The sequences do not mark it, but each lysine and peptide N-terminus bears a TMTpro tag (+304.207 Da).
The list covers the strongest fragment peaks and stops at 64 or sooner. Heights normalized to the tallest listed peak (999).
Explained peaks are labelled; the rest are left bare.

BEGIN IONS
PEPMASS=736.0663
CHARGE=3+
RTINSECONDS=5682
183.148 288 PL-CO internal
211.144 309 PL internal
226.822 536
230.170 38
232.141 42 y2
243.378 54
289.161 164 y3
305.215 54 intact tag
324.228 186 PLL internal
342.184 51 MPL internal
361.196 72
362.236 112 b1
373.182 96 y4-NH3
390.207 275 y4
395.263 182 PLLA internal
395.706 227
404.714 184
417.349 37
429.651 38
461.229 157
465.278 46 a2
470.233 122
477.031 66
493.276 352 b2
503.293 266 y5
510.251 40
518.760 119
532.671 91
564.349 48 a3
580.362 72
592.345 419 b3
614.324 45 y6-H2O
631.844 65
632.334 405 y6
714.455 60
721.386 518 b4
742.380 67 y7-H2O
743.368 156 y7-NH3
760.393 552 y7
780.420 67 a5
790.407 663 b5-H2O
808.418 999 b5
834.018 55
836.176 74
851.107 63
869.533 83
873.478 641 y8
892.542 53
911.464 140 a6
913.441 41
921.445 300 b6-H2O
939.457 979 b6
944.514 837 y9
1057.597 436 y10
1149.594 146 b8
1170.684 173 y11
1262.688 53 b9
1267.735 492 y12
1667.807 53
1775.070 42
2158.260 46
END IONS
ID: GMVESMPLLALQELTGGR
How sure: 0.99
Lower-ranked matches: none found
Modifications: only the fixed ones | Precursor mass error: -2.3 ppm | Explained intensity: 81% | Source protein: Electron transfer flavoprotein-ubiquinone oxidoreductase (etf-QO, Q6MPB3) | Organism: Bdellovibrio bacteriovorus | Measured neutral mass: 2205.177 Da | Order not shown by the fragments: G17-R18

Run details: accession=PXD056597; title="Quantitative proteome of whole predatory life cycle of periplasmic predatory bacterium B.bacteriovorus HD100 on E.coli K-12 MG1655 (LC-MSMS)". Material from Bdellovibrio bacteriovorus HD100 was analysed. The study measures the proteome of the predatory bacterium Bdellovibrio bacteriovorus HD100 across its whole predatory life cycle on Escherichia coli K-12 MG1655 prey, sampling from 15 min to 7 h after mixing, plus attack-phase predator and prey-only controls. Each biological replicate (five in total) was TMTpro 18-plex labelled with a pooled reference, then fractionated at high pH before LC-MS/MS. The sample was digested using trypsin. Acquisition was done on Orbitrap Fusion Lumos.